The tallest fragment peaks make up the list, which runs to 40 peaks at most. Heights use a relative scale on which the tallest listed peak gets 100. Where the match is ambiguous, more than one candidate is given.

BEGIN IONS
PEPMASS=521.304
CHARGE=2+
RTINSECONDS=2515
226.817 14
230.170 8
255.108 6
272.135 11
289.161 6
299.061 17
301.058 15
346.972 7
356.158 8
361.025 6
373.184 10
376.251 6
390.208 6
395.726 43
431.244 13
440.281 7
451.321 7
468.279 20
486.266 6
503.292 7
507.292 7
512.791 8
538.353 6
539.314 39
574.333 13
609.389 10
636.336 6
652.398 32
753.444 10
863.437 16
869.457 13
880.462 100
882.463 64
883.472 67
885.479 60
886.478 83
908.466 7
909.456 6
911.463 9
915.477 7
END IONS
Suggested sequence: [TMTpro]-YALTGGR (prob. 98%)
Molecular formula: C40[13C]7H77N11[15N]2O13
Calculated monoisotopic mass: 1040.5939 Da
Bonds covered: 4 of 6
Measured neutral mass: 1040.593 Da
Ion assignments: 272.14 (y3-NH3); 289.16 (y3); 373.18 (y4-NH3); 390.21 (y4); 440.28 (a1); 468.28 (b1); 486.27 (y5-NH3); 503.29 (y5); 512.79 (p-NH3²⁺); 539.31 (b2); 574.33 (y6); 652.40 (b3); 753.44 (b4)

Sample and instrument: Digestion was done with trypsin. The instrument was Orbitrap Fusion Lumos.